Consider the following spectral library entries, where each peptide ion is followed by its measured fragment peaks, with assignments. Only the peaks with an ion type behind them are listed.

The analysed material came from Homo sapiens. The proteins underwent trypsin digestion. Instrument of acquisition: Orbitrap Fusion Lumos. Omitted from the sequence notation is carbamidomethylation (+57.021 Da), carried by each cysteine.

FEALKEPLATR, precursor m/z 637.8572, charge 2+
[120.080 0.22] [imm(F)]
[157.133 0.14] [int AL-CO]
[175.118 0.12] [y1]
[185.128 0.08] [int AL]
[201.086 0.03] [int EA]
[242.186 0.08] [int LK]
[249.123 0.32] [a2]
[276.167 0.02] [y2]
[277.118 0.63] [b2]
[313.223 0.02] [int ALK]
[314.172 0.03] [int EAL]
[347.204 0.04] [y3]
[348.155 0.82] [b3]
[371.228 0.02] [int LKE]
[407.743 0.11] [y7 2+]
[433.246 0.14] [a4]
[442.266 0.07] [int EALK]
[460.289 0.02] [y4]
[461.240 0.08] [b4]
[464.286 0.06] [y8 2+]
[499.804 0.28] [y9 2+]
[539.326 0.02] [y5-H2O]
[540.315 0.03] [y5-NH3]
[555.320 0.04] [y10-H2O 2+]
[557.341 1.00] [y5]
[564.325 0.14] [y10 2+]
[589.335 0.03] [b5]
[628.854 0.04] [precursor-H2O 2+]
[668.372 0.07] [y6-H2O]
[686.383 0.81] [y6]
[700.366 0.05] [b6-H2O]
[718.378 0.16] [b6]
[797.455 0.04] [y7-NH3]
[814.479 0.91] [y7]
[927.562 0.35] [y8]
[981.572 0.02] [y9-NH3]
[998.600 0.45] [y9]
[1127.633 0.04] [y10]
Probability correct: 0.99

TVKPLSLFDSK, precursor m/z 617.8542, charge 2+
[120.080 0.09] [imm(F)]
[129.102 0.95] [y1-H2O]
[130.085 0.06] [y1-NH3]
[147.112 0.14] [y1]
[173.128 0.39] [a2]
[201.123 0.12] [b2]
[234.144 0.22] [y2]
[496.239 0.07] [y4]
[517.798 0.25] [y9 2+]
[609.321 0.04] [y5]
[673.356 0.11] [int PLSLFD]
[696.354 0.09] [y6]
[809.442 0.07] [y7]
[888.480 0.07] [y8-H2O]
[906.491 1.00] [y8]
[1001.562 0.05] [b9]
[1034.586 0.17] [y9]
Probability correct: 0.99

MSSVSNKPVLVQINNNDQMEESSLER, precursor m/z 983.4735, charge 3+
[175.118 0.44] [y1]
[191.084 0.17] [a2]
[197.128 0.24] [int PV]
[219.079 0.19] [b2]
[228.134 0.28] [int VQ]
[288.102 0.36] [b3-H2O]
[304.160 0.25] [y2]
[310.214 0.20] [int PVL]
[387.168 0.20] [b4-H2O]
[409.282 0.22] [int PVLV]
[417.245 0.13] [y3]
[504.281 0.29] [y4]
[591.311 0.71] [y5]
[717.303 0.12] [y12-H2O 2+]
[720.349 0.51] [y6]
[734.341 0.25] [b7]
[831.383 0.28] [y7-H2O]
[849.395 1.00] [y7]
[930.473 0.36] [b9]
[980.435 0.82] [y8]
[1043.558 0.45] [b10]
[1090.476 0.18] [y9-H2O]
[1091.467 0.29] [y9-NH3]
[1108.501 0.82] [y9]
[1142.616 0.55] [b11]
[1223.525 0.60] [y10]
[1270.676 0.41] [b12]
[1337.563 0.58] [y11]
[1434.583 0.22] [y12-NH3]
[1451.599 0.51] [y12]
[1548.614 0.38] [y13-NH3]
[1565.648 0.99] [y13]
[1678.740 0.40] [y14]
[1789.738 0.15] [y15-NH3]
[1806.789 0.16] [y15]
Probability correct: 0.99

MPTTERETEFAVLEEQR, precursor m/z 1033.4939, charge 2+
[175.118 0.25] [y1]
[286.149 0.10] [y2-NH3]
[303.177 0.47] [y2]
[432.219 0.25] [y3]
[538.249 0.22] [b9 2+]
[561.265 0.11] [y4]
[611.303 1.00] [y10 2+]
[647.285 0.14] [b11 2+]
[674.346 0.09] [y5]
[716.343 0.09] [b6]
[753.886 0.17] [y12 2+]
[844.444 0.11] [y7]
[991.522 0.23] [y8]
[1024.491 0.38] [precursor-H2O 2+]
[1024.985 0.75] [precursor-NH3 2+]
[1075.467 0.20] [b9]
[1221.608 0.15] [y10]
[1293.570 0.10] [b11]
[1350.647 0.20] [y11]
[1392.668 0.22] [b12]
[1489.719 0.08] [y12-NH3]
[1505.734 0.16] [b13]
[1634.767 0.22] [b14]
[1763.811 0.25] [b15]
[1891.884 0.10] [b16]
Probability correct: 0.99